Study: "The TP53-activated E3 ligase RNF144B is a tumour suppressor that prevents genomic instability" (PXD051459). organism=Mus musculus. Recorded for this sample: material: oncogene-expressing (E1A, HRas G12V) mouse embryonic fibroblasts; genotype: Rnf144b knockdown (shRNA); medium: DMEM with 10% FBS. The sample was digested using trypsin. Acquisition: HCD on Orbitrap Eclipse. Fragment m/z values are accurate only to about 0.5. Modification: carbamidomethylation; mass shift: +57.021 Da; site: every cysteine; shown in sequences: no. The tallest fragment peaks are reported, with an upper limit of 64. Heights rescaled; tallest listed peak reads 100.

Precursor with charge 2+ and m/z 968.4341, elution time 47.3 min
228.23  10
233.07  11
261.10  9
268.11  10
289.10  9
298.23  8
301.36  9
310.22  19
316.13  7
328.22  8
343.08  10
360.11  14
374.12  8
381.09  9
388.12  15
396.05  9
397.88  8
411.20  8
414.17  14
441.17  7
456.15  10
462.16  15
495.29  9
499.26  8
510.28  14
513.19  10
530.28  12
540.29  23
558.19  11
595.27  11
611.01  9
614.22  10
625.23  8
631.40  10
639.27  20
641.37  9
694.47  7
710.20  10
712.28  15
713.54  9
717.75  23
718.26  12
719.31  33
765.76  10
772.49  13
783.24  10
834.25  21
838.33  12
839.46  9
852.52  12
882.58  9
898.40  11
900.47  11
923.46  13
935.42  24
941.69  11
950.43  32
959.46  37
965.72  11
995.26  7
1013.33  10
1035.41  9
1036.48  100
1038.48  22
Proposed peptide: EMIQHCVDANIDEAYK
Est. probability: 0.99
Alternative assignments: nothing close
Matched intensity: 22%
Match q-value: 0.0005
Precursor neutral mass: 1934.854 Da
Residues the ladder does not order: E1-M2, Q4-H5, C6-V7, N10-I11, Y15-K16
Ions assigned:
228.23  10 "n/a"
233.07  11 "a2"
261.10  9 "b2"
268.11  10 "n/a"
289.10  9 "n/a"
298.23  8 "n/a"
301.36  9 "n/a"
310.22  19 "y2"
316.13  7 "n/a"
328.22  8 "n/a"
343.08  10 "n/a"
360.11  14 "n/a"
374.12  8 "b3"
381.09  9 "y3"
388.12  15 "n/a"
396.05  9 "n/a"
397.88  8 "n/a"
411.20  8 "n/a"
414.17  14 "n/a"
441.17  7 "n/a"
456.15  10 "n/a"
462.16  15 "n/a"
495.29  9 "n/a"
499.26  8 "n/a"
510.28  14 "y4"
513.19  10 "n/a"
530.28  12 "n/a"
540.29  23 "n/a"
558.19  11 "n/a"
595.27  11 "n/a"
611.01  9 "n/a"
614.22  10 "n/a"
625.23  8 "y5"
631.40  10 "n/a"
639.27  20 "b5"
641.37  9 "n/a"
694.47  7 "n/a"
710.20  10 "n/a"
712.28  15 "n/a"
713.54  9 "n/a"
717.75  23 "n/a"
718.26  12 "n/a"
719.31  33 "n/a"
765.76  10 "n/a"
772.49  13 "n/a"
783.24  10 "n/a"
834.25  21 "n/a"
838.33  12 "n/a"
839.46  9 "n/a"
852.52  12 "y7"
882.58  9 "n/a"
898.40  11 "b7"
900.47  11 "n/a"
923.46  13 "y8"
935.42  24 "n/a"
941.69  11 "n/a"
950.43  32 "n/a"
959.46  37 "precursor-H2O++"
965.72  11 "n/a"
995.26  7 "n/a"
1013.33  10 "n/a"
1035.41  9 "n/a"
1036.48  100 "n/a"
1038.48  22 "y9"